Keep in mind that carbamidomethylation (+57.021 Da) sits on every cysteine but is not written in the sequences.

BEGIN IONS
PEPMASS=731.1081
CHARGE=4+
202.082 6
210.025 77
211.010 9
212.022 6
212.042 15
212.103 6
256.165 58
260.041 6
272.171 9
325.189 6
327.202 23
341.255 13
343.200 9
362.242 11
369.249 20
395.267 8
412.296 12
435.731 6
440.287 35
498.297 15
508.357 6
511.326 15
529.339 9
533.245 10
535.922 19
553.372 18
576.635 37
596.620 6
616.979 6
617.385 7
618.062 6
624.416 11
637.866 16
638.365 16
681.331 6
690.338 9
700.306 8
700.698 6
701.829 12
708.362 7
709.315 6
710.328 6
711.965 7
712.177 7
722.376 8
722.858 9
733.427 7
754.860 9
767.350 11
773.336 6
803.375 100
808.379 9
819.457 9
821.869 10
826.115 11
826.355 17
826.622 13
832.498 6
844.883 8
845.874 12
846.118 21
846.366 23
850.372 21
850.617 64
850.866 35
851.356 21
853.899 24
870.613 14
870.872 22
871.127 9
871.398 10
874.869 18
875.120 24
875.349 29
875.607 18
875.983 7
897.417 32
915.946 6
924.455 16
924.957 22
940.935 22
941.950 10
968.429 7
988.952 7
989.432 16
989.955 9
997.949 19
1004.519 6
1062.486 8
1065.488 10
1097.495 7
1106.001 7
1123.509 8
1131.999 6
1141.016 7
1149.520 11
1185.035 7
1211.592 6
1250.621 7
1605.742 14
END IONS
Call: LAALALASSENSSTPEECEEVNEKSKK
Estimated probability: 0.99
Also possible: none
Modifications: only the fixed ones
Bond coverage: 18 of 26
Protein match: Nucleolar protein 56 (Nop56, Q9D6Z1)
Location: 454-480
Organism: Mus musculus
Observed mass: 2920.403 Da
Order taken from the database: L1-A3, C18-E20, N22-K24, S25-K27
Fragment assignments:
y3 362.24
y6 733.43
y7 832.50
y10 1250.62
y11(2+) 690.34
y12(2+) 754.86
y13 1605.74
y13(2+) 803.38
y13(3+) 535.92
y14(2+) 853.90
y15(2+) 897.42
y16(2+) 940.94
y17(2+) 997.95
y18(2+) 1062.49
y19(2+) 1106.00
y20(2+) 1149.52
y21(2+) 1185.04
b3 256.17
b4 369.25
b5 440.29
b6 553.37
b7 624.42
y11-18(2+) 681.33
y14-18(2+) 844.88
y17-18(2+) 988.95
y17-17(2+) 989.43
y19-17(2+) 1097.50
y20-17(2+) 1141.02
a4 341.26
a5 412.30
internal-AALA 327.20
internal-ALAS 343.20

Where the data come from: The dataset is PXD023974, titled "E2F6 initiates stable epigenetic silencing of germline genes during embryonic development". Taxon: Mus musculus. The experiment used Q Exactive Plus as its mass spectrometer.